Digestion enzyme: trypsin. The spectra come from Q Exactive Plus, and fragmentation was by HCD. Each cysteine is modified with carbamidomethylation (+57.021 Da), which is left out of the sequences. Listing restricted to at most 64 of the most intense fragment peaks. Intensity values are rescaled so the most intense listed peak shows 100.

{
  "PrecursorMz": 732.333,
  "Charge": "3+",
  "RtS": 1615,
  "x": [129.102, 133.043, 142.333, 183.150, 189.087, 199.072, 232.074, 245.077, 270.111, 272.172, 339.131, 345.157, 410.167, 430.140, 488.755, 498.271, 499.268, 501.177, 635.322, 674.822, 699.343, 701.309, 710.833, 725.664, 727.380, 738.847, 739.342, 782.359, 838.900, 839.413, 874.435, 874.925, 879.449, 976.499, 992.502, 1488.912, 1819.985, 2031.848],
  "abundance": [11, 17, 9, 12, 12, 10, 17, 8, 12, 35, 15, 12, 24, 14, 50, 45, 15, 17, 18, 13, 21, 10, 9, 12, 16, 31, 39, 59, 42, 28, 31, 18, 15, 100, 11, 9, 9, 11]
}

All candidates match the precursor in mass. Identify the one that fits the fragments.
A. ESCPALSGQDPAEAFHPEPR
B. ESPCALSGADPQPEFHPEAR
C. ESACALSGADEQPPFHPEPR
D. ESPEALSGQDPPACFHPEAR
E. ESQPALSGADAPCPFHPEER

ESACALSGADEQPPFHPEPR, candidate C.

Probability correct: 99%
Interpreted peaks: 133.043 [immonium C(cam)]; 189.087 [a2]; 199.072 [b2-H2O]; 232.074 [internal AC]; 245.077 [internal DE]; 270.111 [b3-H2O]; 272.172 [y2]; 430.140 [b4-H2O]; 488.755 [y8++]; 498.271 [y4]; 501.177 [b5-H2O]; 635.322 [y5]; 674.822 [y11++]; 738.847 [y13++]; 739.342 [y13++ iso1]; 782.359 [y14++]; 838.900 [y15++]; 874.435 [y16++]; 879.449 [y7]; 976.499 [y8]